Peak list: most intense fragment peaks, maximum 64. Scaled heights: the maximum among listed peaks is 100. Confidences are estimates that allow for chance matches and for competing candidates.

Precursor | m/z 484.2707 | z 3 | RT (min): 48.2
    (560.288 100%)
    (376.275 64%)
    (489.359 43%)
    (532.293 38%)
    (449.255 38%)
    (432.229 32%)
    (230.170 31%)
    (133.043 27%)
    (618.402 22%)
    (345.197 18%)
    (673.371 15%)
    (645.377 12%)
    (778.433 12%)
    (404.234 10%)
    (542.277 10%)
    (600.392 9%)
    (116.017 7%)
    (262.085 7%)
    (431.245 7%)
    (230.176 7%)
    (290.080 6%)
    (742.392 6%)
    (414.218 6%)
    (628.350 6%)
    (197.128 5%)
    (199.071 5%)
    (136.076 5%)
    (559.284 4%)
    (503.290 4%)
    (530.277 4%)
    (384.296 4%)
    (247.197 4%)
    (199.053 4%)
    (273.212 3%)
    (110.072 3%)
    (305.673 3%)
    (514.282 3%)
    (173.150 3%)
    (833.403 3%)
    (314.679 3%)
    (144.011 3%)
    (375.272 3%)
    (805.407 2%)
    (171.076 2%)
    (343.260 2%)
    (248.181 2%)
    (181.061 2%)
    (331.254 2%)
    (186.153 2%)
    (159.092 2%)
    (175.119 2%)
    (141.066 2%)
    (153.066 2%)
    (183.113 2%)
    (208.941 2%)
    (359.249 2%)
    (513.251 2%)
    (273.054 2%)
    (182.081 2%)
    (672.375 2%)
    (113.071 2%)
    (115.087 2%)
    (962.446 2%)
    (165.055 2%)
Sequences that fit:
- (tmt)-DSQIC(cam)ELK(tmt) | 99%
Mods: a TMT 6/10/11-plex tag on the N-terminus, carbamidomethylation on C5 and a TMT 6/10/11-plex tag on K8
Formula: C56[13C]8H109N13[15N]2O20S
Theoretical neutral mass: 1449.7903 Da
Error: -0.0 ppm
Matched intensity: 74%
Bonds covered: 7 of 7
Neutral mass: 1449.790 Da
Assignments:
133.043  imm C(cam)
230.170  tag ion
262.085  internal C(cam)E-CO
290.080  internal C(cam)E
345.197  b1
359.249  y1-NH3
376.275  y1
404.234  a2
414.218  b2-H2O
432.229  b2
489.359  y2
532.293  a3
542.277  b3-H2O
560.288  b3
600.392  y3-H2O
618.402  y3
645.377  a4
673.371  b4
778.433  y4
805.407  a5
833.403  b5
962.446  b6

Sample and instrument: Taxonomy: Homo sapiens. Conditions of this sample: run type: fraction series; material: cells; fraction: 3. Digestion protease: trypsin. How were the spectra acquired? On Q Exactive HF, using HCD.